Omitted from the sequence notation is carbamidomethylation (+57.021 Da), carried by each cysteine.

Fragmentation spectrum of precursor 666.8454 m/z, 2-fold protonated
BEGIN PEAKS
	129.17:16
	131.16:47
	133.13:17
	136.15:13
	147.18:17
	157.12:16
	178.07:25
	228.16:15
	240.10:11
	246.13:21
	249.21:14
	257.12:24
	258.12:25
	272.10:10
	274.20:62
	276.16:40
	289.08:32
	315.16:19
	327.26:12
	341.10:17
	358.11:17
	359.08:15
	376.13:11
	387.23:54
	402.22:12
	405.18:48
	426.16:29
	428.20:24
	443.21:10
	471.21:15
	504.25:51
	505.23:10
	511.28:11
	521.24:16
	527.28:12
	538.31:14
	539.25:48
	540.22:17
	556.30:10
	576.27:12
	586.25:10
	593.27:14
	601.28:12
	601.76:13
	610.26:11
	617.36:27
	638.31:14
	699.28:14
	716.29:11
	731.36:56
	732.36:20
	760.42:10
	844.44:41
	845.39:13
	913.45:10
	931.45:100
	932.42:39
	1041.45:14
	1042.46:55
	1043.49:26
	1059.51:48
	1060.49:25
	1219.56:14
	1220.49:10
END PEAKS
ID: ICQSLNLVEEK (prob. 99%)
Modified residues: only the fixed ones; Monoisotopic mass: 1331.6755 Da; Precursor error: +0.6 ppm; Bond coverage: 10 of 10; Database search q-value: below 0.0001
Marked peaks: y8 (931.45), b2 (274.20), y6 (731.36), y4 (504.25), y9 (1059.51), y3 (405.18), y7 (844.44), y2 (276.16), y8+i (932.42), y5 (617.36), y9+i (1060.49), y2-H2O (258.12), a2 (246.13), y6+i (732.36), y1 (147.18), y1-H2O (129.17), b4-H2O (471.21), y10 (1219.56), b6-NH3 (699.28), y7+i (845.39), b3 (402.22), y10(2+) (610.26), b6 (716.29), y10+i (1220.49), y8-H2O (913.45), y4+i (505.23)

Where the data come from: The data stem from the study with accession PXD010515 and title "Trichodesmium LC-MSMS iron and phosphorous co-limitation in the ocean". Sample source (organism): Trichodesmium erythraeum IMS101. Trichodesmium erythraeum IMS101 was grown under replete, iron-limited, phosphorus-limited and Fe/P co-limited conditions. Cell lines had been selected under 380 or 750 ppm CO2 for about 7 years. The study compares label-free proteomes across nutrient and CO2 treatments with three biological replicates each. Recorded for this sample: strain: IMS101. The digesting enzyme was trypsin. Instrument used: Orbitrap Fusion. Low-resolution MS/MS; allow 0.5 m/z on fragment masses.